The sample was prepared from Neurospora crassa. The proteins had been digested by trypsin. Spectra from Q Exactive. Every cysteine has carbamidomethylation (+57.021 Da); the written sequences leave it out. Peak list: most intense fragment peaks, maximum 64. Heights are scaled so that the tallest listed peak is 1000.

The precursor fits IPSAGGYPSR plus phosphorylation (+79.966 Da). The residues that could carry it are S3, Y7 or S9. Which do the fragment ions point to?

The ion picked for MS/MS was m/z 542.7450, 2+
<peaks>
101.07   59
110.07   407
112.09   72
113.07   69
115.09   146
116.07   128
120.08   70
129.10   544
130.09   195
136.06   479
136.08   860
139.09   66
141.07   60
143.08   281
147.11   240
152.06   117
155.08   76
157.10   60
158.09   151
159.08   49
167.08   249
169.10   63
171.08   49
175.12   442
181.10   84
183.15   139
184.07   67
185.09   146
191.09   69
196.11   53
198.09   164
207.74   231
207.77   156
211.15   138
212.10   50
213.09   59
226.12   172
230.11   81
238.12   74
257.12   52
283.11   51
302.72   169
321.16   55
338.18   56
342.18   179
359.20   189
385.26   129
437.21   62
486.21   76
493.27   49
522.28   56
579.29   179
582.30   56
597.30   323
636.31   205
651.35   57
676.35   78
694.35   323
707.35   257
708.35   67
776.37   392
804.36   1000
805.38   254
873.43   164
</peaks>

The modification lies on S3, hence IPS[+79.9663]AGGYPSR. With the modification on S3 there is a fit to y5 at 579.29, y6 at 636.31 and y7 at 707.35; with it on Y7 there is not. y3 at 359.20, y6 at 636.31 and y7 at 707.35 will fit S3 but will not fit S9.

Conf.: 0.99
Identified fragments: y1 175.12, y3 359.20, y5 579.29, y6 636.31, y7 707.35, y9²⁺ 486.21, b2 211.15, y1-NH3 158.09, y3-NH3 342.18, y8-H3PO4 776.37, y9-H3PO4 873.43, y9-H3PO4²⁺ 437.21, a2 183.15, immonium R-NH3 112.09, immonium Y 136.08